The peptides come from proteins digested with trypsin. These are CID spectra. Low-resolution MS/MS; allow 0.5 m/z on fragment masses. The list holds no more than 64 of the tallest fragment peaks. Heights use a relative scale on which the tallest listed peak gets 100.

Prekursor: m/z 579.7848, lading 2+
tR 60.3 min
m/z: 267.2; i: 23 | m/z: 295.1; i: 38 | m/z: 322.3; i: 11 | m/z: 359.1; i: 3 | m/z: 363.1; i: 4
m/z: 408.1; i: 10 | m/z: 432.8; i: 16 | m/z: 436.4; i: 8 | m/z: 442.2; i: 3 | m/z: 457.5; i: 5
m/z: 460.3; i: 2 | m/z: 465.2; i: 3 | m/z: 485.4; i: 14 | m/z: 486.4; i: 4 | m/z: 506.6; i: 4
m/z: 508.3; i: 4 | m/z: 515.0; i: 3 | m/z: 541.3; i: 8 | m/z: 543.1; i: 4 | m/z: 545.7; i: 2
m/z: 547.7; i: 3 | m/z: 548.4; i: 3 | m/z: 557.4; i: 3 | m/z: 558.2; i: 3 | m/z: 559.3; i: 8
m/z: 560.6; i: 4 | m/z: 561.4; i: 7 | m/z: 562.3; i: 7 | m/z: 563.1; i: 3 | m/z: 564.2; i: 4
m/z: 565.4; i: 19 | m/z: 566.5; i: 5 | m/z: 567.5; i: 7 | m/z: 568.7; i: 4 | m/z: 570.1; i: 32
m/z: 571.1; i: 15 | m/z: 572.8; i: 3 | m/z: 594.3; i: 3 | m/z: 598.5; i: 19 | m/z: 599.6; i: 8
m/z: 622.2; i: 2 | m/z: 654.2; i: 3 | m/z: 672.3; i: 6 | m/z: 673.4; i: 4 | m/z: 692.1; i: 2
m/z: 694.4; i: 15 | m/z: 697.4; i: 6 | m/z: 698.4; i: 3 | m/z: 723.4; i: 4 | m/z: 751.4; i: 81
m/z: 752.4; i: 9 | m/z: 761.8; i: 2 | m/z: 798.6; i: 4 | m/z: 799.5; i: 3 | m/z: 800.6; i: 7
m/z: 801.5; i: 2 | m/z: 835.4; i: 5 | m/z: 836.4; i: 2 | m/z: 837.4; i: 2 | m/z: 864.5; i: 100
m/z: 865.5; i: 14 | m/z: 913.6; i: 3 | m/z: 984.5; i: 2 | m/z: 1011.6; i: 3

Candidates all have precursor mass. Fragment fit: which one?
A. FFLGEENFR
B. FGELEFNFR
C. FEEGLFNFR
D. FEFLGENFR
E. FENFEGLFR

FFLGEENFR, option A.

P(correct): 0.99
Ions assigned: 267.2 -> a2, 295.1 -> b2, 322.3 -> y2, 408.1 -> b3, 432.8 -> y7(2+), 436.4 -> y3, 565.4 -> y4, 566.5 -> y4 13C, 594.3 -> b5, 694.4 -> y5, 723.4 -> b6, 751.4 -> y6, 752.4 -> y6 13C, 837.4 -> b7, 864.5 -> y7, 865.5 -> y7 13C, 984.5 -> b8, 1011.6 -> y8